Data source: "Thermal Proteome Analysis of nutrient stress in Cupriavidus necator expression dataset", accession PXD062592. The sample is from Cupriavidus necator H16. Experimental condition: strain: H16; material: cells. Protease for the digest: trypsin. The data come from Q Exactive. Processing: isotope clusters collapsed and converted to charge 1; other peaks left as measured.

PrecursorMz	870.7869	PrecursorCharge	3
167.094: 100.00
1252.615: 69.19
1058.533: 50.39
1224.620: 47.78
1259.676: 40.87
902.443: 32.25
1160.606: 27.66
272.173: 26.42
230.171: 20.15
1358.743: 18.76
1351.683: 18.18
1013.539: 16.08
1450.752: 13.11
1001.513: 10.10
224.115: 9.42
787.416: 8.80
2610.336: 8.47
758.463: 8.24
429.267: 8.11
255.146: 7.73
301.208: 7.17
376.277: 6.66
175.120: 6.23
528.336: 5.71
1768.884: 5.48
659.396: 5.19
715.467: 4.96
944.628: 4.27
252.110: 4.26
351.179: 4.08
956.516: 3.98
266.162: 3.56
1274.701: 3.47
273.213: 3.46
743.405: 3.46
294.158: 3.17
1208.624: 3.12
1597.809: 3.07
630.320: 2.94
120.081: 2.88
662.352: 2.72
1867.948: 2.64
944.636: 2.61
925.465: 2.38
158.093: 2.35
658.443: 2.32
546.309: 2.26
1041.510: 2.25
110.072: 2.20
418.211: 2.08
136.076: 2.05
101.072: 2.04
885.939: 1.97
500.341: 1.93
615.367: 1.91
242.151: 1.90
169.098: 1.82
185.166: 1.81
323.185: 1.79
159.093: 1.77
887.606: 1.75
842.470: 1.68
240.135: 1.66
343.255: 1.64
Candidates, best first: {"(tmt)-AQVSGDDVGH(cam)VVFGNVIQTEPR": "fairly confident"}
Molecular formula: C110[13C]4H181N32[15N]O37 | Precursor error: -0.5 ppm | Intensity explained: 76% | Bonds covered: 18 of 21 | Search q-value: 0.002 | Protein: Beta-ketothiolase BktB (bktB, Q0KBP1) | Residues: 42-63 | Neutral mass: 2609.339 Da
Peak identities: y1 at 175.120; y2 at 272.173; y5 at 630.320; y6 at 743.405; y7 at 842.470; y8 at 956.516; y9 at 1013.539; y10 at 1160.606; y11 at 1259.676; y12 at 1358.743; b1 at 301.208; b2 at 429.267; b3 at 528.336; b4 at 615.367; b6 at 787.416; b7 at 902.443; b8 at 1001.513; b9 at 1058.533; b10 at 1252.615; b11 at 1351.683; b12 at 1450.752; b13 at 1597.809; b15 at 1768.884; b16 at 1867.948; y1-NH3 at 158.093; y2-NH3 at 255.146; b9-NH3 at 1041.510; a1 at 273.213; a3 at 500.341; a10 at 1224.620; prec at 2610.336; internal GH(cam)-CO at 224.115; internal IQ at 242.151; internal GH(cam) at 252.110; internal H(cam)V-CO at 266.162; internal H(cam)V at 294.158; internal VGH(cam) at 351.179; internal VFGN at 418.211; imm(Q) at 101.072; imm(H) at 110.072; imm(F) at 120.081; tag ion at 230.171